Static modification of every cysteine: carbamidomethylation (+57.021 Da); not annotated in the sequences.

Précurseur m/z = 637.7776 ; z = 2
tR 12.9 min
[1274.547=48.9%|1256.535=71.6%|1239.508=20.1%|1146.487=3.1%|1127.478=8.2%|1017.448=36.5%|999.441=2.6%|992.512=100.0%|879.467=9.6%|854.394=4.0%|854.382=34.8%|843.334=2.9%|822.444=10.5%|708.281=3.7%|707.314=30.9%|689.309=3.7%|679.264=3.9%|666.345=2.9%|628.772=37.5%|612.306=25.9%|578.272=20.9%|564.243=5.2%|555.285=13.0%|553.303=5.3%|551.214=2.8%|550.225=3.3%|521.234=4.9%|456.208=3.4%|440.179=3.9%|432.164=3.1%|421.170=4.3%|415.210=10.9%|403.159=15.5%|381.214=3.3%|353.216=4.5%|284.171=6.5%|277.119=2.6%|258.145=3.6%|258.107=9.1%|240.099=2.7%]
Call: EQYFEYMHK (prob. 99%)
Molecular formula: C59H79N13O17S
Calculated monoisotopic mass: 1273.5438 Da
Precursor mass error: -2.4 ppm
Matched intensity: 48%
Bond coverage: 6 of 8
Species: Akkermansia muciniphila
Precursor neutral mass: 1273.541 Da
Stretches of unproven order: E1-Q2, H8-K9
Peak identities:
284.17,y(2) +HK
415.21,y(3) +M
578.27,y(4) +Y
707.31,y(5) +E
854.38,y(6) +F
1017.45,y(7) +Y
258.11,b(2) +EQ
421.17,b(3) +Y
689.31,y(5)-H2O
999.44,y(7)-H2O
240.10,b(2)-H2O
403.16,b(3)-H2O
550.23,b(4)-H2O
551.21,b(4)-NH3
679.26,b(5)-H2O
628.77,precursor-H2O^2+
1274.55,precursor
277.12,int FE
440.18,int YFE

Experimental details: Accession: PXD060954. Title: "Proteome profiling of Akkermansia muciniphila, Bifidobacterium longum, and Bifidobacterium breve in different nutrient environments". Sample source (organism): Akkermansia muciniphila ATCC BAA-835. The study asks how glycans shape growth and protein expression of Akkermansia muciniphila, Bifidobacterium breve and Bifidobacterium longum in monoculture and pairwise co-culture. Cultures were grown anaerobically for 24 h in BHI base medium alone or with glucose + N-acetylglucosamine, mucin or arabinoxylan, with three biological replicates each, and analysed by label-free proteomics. Experimental condition: strain: ATCC BAA-835; treatment: monoculture; medium: BHI base medium; material: cell pellet; time: 24 h. Proteins were subjected to digestion with trypsin. Tandem mass spectra were obtained on timsTOF Pro.